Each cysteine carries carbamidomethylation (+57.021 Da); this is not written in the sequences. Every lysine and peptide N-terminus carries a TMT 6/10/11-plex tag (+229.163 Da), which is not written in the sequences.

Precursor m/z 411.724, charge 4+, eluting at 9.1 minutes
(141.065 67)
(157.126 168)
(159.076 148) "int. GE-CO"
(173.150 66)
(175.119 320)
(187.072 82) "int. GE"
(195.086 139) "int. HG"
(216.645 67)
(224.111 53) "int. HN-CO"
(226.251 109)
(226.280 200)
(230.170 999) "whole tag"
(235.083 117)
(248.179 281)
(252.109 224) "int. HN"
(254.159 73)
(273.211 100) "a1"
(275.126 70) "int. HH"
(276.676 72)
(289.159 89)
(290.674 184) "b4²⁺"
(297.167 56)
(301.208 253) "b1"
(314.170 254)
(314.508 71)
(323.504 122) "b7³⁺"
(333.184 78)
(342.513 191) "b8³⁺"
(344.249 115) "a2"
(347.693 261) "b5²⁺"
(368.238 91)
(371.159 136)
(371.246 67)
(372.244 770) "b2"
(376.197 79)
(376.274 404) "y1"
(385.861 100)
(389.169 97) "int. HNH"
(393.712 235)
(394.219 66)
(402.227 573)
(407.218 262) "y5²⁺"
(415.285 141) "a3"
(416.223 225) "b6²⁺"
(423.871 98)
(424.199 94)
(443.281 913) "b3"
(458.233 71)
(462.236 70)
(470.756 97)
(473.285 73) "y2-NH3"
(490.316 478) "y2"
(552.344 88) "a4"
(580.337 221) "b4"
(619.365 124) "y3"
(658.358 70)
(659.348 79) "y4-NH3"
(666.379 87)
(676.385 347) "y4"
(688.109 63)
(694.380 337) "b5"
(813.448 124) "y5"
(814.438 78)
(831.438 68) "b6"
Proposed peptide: AAAHNHHGENK
Chance of being right: 0.99
Modifications: only the fixed ones | Chemical formula: C64[13C]8H112N22[15N]2O20 | Share of listed intensity explained: 65% | Bonds covered: 10 of 10 | Source protein: Zinc transporter ZIP10 (SLC39A10, Q9ULF5) | Location: 623-633 | Taxon: Homo sapiens | Neutral mass: 1642.867 Da | Peptide ends: one end was not made by the enzyme | Residues whose order the peaks leave open: none

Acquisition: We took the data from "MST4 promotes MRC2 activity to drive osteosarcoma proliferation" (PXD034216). Derived from Homo sapiens. Protease for the digest: trypsin. Fragment spectra were generated by HCD and measured on Orbitrap Fusion.